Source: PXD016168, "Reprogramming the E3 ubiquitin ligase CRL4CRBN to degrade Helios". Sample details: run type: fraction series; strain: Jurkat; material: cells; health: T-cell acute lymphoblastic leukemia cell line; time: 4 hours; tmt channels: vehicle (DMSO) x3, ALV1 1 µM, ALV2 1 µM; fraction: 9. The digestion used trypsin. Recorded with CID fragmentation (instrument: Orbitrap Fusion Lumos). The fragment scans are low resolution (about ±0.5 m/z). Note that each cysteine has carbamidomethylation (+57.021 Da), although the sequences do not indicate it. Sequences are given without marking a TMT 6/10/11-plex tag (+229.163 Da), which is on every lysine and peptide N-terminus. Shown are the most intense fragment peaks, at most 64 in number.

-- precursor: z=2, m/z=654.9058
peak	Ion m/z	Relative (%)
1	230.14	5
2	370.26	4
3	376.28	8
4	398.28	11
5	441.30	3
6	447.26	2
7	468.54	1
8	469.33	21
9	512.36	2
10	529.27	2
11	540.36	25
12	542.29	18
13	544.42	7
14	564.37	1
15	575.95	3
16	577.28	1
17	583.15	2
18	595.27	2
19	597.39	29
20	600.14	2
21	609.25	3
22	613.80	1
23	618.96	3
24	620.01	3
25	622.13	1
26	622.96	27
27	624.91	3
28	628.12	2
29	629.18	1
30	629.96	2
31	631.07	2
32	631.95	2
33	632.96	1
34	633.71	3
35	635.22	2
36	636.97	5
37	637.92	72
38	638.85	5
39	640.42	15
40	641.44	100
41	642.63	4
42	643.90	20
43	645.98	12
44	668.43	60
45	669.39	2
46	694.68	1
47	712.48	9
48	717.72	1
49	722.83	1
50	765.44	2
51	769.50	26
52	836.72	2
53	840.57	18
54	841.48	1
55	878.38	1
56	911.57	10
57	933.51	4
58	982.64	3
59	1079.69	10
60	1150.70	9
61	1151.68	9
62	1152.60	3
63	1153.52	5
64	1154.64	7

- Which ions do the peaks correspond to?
  - a2, 370.26
- y1, 376.28
- b2, 398.28
- a3, 441.30
- b3, 469.33
- a4, 512.36
- b4, 540.36
- y3, 544.42
- b5, 597.39
- a6, 640.42
- y4, 641.44
- y4+i, 642.63
- precursor-H2O²⁺, 645.98
- b6, 668.43
- b6+i, 669.39
- y5, 712.48
- b7, 765.44
- y6, 769.50
- y7, 840.57
- y7+i, 841.48
- y8, 911.57
- b9, 933.51
- y9, 982.64

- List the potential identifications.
  1. PAAAGAPPAK - 99%

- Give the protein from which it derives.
  Myosin light chain 6B (MYL6B, P14649), residues 24 to 33.

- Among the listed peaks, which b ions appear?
  b2, b3, b4, b5, b6, b7 and b9.